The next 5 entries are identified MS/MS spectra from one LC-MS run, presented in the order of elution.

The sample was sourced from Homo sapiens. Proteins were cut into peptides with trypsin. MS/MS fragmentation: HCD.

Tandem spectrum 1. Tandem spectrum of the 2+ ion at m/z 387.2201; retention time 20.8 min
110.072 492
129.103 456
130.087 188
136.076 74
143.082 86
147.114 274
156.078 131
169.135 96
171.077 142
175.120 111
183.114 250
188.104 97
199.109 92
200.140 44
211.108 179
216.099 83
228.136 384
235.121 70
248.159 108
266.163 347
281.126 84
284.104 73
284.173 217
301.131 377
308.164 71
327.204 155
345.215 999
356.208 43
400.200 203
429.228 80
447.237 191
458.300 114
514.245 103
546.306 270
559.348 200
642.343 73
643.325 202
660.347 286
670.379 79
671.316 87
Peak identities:
- imm H, 110.072
- y1-H2O+, 129.103
- y1-NH3+, 130.087
- imm Y, 136.076
- y1+, 147.114
- a2+, 200.140
- b2-NH3+, 211.108
- b2+, 228.136
- y2-H2O+, 266.163
- y2+, 284.173
- b3+, 327.204
- internal VYH, 400.200
- y3-H2O+, 429.228
- y3+, 447.237
- internal NVYH, 514.245
- y4+, 546.306
- y5-NH3+, 643.325
- y5+, 660.347
Candidates, best first:
1) LNVYHK - 99%
Molecular formula: C36H56N10O9
Explained intensity: 54%
Source protein: NMDA receptor synaptonuclear signaling and neuronal migration factor (NSMF, Q6X4W1)

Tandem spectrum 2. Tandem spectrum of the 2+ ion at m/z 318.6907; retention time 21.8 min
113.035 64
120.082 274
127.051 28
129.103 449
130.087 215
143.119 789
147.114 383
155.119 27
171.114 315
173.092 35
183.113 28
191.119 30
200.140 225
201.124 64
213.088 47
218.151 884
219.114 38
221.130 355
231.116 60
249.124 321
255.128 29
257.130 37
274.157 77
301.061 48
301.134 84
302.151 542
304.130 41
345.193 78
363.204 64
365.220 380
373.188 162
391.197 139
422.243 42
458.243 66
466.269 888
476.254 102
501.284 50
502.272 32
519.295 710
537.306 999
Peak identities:
- imm F, 120.082
- y1-H2O+, 129.103
- y1-NH3+, 130.087
- a2+, 143.119
- y1+, 147.114
- b2+, 171.114
- internal AT, 173.092
- internal FA-CO, 191.119
- y2-H2O+, 200.140
- y2-NH3+, 201.124
- y2+, 218.151
- internal FA, 219.114
- internal TF-CO, 221.130
- internal TF-H2O, 231.116
- internal TF, 249.124
- y3+, 365.220
- internal ATFA, 391.197
- y4+, 466.269
- y5-H2O+, 519.295
- y5+, 537.306
Candidates, best first:
1) VATFAK - 99%
Molecular formula: C30H49N7O8
Explained intensity: 82%
Source protein: NMDA receptor synaptonuclear signaling and neuronal migration factor (NSMF, Q6X4W1)

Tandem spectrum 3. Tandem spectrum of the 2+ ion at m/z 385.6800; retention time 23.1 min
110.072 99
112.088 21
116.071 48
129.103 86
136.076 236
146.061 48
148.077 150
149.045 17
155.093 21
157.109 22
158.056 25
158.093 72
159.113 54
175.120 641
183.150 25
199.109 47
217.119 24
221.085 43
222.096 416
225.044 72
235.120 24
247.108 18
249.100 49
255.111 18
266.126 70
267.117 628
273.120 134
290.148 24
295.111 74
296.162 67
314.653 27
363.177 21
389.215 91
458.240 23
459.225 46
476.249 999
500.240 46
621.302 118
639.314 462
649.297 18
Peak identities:
- imm R-NH3, 112.088
- imm Y, 136.076
- y1-H2O+, 157.109
- y1-NH3+, 158.093
- y1+, 175.120
- a2+, 267.117
- y2-NH3+, 273.120
- y2+, 290.148
- b2+, 295.111
- y3+, 389.215
- y4-H2O+, 458.240
- y4-NH3+, 459.225
- y4+, 476.249
- y5-H2O+, 621.302
- y5+, 639.314
Candidates, best first:
1) MYSVDR - 99%
Molecular formula: C32H51N9O11S
Explained intensity: 70%
Source protein: NMDA receptor synaptonuclear signaling and neuronal migration factor (NSMF, Q6X4W1)

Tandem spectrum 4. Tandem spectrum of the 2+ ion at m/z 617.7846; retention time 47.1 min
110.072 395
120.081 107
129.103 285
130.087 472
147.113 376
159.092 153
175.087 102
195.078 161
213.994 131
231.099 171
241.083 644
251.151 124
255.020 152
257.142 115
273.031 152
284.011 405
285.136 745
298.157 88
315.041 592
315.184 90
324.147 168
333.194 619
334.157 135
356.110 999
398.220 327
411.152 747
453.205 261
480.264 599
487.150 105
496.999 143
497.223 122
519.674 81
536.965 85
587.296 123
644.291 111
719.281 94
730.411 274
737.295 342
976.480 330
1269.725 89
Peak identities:
- imm H, 110.072
- imm F, 120.081
- y1-H2O+, 129.103
- y1-NH3+, 130.087
- y1+, 147.113
- imm W, 159.092
- a2+, 231.099
- b2-H2O+, 241.083
- internal IH, 251.151
- internal HF-CO, 257.142
- internal HF, 285.136
- y2-H2O+, 315.184
- y2+, 333.194
- internal FW, 334.157
- b3-H2O+, 356.110
- internal IHF, 398.220
- y3+, 480.264
- b4-H2O+, 487.150
- internal DMIH, 497.223
- y5+, 730.411
- b6-H2O+, 737.295
- y7+, 976.480
Candidates, best first:
1) EEDMIHFWK - 99%
Molecular formula: C57H79N13O16S
Explained intensity: 67%
Source protein: NMDA receptor synaptonuclear signaling and neuronal migration factor (NSMF, Q6X4W1)

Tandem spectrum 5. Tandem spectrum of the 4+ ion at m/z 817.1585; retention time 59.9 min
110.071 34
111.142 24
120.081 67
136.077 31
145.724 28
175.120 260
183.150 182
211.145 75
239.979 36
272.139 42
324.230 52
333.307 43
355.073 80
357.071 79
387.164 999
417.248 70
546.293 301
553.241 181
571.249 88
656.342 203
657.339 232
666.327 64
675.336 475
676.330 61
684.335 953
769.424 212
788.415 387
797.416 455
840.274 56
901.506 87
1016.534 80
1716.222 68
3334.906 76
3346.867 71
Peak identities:
- imm H, 110.071
- imm F, 120.081
- imm Y, 136.077
- y1+, 175.120
- internal IP-CO, 183.150
- internal IP, 211.145
- b2+, 272.139
- internal IIP, 324.230
- b3+, 387.164
- y3+, 417.248
- y4+, 546.293
- b5-H2O+, 553.241
- b5+, 571.249
- a6+, 656.342
- b6-H2O+, 666.327
- y5+, 675.336
- b6+, 684.335
- a7+, 769.424
- y6+, 788.415
- b7+, 797.416
- y7+, 901.506
- y8+, 1016.534
Candidates, best first:
1) RDDPSIIPILYDHEHATFEDILEEIER - 90%
Molecular formula: C145H221N37O49
Explained intensity: 86%
Source protein: NMDA receptor synaptonuclear signaling and neuronal migration factor (NSMF, Q6X4W1)